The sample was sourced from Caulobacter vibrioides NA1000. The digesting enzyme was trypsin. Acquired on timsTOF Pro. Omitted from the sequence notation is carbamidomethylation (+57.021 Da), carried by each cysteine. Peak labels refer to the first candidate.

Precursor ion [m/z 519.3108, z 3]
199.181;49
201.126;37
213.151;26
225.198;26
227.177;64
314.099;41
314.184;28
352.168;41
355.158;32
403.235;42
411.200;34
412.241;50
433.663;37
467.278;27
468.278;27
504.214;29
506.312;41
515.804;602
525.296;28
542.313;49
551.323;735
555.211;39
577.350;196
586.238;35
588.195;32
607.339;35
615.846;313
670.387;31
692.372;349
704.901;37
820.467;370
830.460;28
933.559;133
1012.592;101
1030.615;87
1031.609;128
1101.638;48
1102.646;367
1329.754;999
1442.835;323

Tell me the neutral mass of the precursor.
From (m/z − 1.00728) × 3 we get 1554.911 Da.

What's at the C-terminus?
Residue: arginine (R).

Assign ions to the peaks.
506.312 -> y4; 577.350 -> y5; 692.372 -> y6; 820.467 -> y7; 933.559 -> y8; 467.278 -> y8^2+; 1030.615 -> y9; 515.804 -> y9^2+; 1101.638 -> y10; 551.323 -> y10^2+; 615.846 -> y11^2+; 1329.754 -> y12; 1442.835 -> y13; 227.177 -> b2; 1012.592 -> y9-H2O; 542.313 -> y10-H2O^2+; 607.339 -> y11-NH3^2+; 199.181 -> a2; 403.235 -> int(AFLA)

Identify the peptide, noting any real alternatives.
* LLVEAPIKDAFLAR (very strong, 99%)

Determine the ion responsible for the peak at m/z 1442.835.
The signal at m/z 1442.835 corresponds to y13, namely the last 13 residues (LVEAPIKDAFLAR), charge 1+.

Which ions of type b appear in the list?
b2.

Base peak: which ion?
What appears at m/z 1329.754 is y12, namely the last 12 residues (VEAPIKDAFLAR), charge 1+.